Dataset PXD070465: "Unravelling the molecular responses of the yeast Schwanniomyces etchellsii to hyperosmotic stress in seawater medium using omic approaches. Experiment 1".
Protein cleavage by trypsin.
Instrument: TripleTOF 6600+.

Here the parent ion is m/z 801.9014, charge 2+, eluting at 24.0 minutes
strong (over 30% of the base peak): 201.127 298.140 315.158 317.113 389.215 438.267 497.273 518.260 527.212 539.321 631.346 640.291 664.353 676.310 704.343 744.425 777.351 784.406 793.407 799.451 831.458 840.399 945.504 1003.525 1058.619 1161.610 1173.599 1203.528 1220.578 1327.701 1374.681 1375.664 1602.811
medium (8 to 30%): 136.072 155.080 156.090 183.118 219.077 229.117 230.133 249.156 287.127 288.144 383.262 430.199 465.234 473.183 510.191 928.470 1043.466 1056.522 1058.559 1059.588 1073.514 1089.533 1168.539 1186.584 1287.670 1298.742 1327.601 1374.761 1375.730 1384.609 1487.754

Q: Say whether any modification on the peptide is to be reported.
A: No, nothing to report.

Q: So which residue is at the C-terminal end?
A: Lysine [K].

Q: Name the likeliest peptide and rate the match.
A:
1. EVSNDLNSILEGNAK [99%]

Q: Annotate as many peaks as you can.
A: 389.215: y4, 518.260: y5, 631.346: y6, 744.425: y7, 831.458: y8, 945.504: y9, 1173.599: y11, 1287.670: y12, 1374.681: y13, 229.117: b2, 430.199: b4, 928.470: y9-NH3, 298.140: b3-H2O, 527.212: b5-H2O, 640.291: b6-H2O

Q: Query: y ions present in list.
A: y4, y5, y6, y7, y8, y9, y11, y12 and y13.

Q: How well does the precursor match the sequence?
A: From the calculated m/z, 801.9021, an error of -0.9 ppm follows.

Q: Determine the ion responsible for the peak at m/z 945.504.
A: mz=945.504; ion=y9; description=the last 9 residues (NSILEGNAK), charge 1+